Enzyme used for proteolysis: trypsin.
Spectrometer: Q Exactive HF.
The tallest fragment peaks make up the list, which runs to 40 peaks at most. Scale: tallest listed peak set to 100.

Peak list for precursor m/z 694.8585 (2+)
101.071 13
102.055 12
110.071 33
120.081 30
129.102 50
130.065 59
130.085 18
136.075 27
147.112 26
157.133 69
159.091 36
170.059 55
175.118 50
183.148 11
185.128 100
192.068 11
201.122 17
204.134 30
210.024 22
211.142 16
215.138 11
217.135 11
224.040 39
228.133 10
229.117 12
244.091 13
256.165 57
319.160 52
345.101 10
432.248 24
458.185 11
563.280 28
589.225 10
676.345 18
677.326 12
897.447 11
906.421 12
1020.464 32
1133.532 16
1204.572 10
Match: LAALNDDIMLN(deam)GK (prob. 0.99)
Modified residues: deamidation on N11
Theoretical neutral mass: 1387.7017 Da
Error: +0.5 ppm
Matched intensity: 54%
Assignments: y1-H2O+ = 129.102, y1-NH3+ = 130.085, y1+ = 147.112, a2+ = 157.133, b2+ = 185.128, int. DI-CO = 201.122, y2+ = 204.134, int. LN = 228.133, int. DI = 229.117, b3+ = 256.165, y3+ = 319.160, int. NDD = 345.101, y4+ = 432.248, int. LNDD = 458.185, y5+ = 563.280, y8+ = 906.421, y9+ = 1020.464, y10+ = 1133.532, y11+ = 1204.572